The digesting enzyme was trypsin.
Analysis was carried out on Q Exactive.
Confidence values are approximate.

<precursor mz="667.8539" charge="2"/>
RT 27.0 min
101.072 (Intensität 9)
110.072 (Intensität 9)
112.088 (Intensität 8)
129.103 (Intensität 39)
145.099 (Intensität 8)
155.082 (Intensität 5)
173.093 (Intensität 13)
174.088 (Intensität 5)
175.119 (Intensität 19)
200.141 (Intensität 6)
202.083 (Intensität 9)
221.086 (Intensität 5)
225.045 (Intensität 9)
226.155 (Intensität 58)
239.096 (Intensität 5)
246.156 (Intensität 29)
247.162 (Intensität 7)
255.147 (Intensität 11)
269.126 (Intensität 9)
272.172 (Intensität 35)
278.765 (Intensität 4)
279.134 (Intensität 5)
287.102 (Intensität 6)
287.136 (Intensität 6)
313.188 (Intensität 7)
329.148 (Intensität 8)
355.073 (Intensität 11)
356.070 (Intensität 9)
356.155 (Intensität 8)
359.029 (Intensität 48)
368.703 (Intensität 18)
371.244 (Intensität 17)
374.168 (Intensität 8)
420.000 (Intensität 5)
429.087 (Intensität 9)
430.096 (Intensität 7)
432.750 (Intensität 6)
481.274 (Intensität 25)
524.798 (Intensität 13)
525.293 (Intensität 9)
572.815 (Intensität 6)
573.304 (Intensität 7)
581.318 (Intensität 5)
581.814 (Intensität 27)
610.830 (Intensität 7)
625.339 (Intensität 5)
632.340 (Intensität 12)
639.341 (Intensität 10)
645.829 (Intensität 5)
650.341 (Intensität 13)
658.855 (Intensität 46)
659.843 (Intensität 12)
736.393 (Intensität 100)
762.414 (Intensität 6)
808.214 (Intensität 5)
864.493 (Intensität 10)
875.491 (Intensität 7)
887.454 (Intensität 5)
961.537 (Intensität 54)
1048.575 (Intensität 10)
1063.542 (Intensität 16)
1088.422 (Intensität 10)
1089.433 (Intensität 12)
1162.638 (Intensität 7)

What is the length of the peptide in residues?
Residue count: 12.

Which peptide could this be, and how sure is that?
ATNSPKPHMVPR
Assignment confidence: very strong, 99%

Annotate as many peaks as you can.
imm H: 110.07
imm R-NH3: 112.09
a2: 145.10
b2-H2O: 155.08
b2: 173.09
NS-CO internal: 174.09
y1: 175.12
NS internal: 202.08
PK internal: 226.16
y2-NH3: 255.15
b3-H2O: 269.13
y2: 272.17
b3: 287.14
SPK internal: 313.19
b4-H2O: 356.16
y6²⁺: 368.70
y3: 371.24
b4: 374.17
y7²⁺: 432.75
y8²⁺: 481.27
y9²⁺: 524.80
y10-H2O²⁺: 572.82
y10-NH3²⁺: 573.30
y10²⁺: 581.81
y11²⁺: 632.34
y5: 639.34
prec-H2O²⁺: 658.86
y6: 736.39
y7: 864.49
y8: 961.54
y9: 1048.58
b10: 1063.54
y10: 1162.64

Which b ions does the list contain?
b2, b3, b4 and b10.

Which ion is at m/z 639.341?
m/z 639.341 is due to y5, that is, the last 5 residues (HMVPR), charge 1+.